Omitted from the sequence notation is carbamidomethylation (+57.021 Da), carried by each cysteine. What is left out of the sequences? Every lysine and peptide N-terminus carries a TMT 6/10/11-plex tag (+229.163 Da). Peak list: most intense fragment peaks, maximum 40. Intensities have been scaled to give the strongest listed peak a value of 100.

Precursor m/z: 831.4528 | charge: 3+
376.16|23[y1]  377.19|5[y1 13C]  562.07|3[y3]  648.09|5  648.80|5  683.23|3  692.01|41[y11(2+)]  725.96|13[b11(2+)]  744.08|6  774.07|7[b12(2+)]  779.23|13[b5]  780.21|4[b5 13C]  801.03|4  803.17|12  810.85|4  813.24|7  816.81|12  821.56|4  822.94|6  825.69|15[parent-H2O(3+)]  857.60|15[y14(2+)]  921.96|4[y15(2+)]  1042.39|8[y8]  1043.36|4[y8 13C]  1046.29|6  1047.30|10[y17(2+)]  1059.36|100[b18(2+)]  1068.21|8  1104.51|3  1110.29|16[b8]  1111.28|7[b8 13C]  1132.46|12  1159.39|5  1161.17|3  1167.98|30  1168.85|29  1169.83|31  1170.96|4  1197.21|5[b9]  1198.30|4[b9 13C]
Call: GLSYETTESPRPVGQVADK (99%)
Elemental formula: C103[13C]8H180N26[15N]2O36; Backbone bonds with an ion: 9 of 18; Species: Mus musculus; Order not shown by the fragments: G1-L2, S3-Y4, T6-E8, P10-R11, V13-V16, A17-D18

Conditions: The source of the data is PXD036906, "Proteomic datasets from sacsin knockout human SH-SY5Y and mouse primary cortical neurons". Organism(s): Mus musculus. Protease: trypsin. Fragmentation | CID. Fragments were measured at unit resolution, so match them within 0.5 m/z.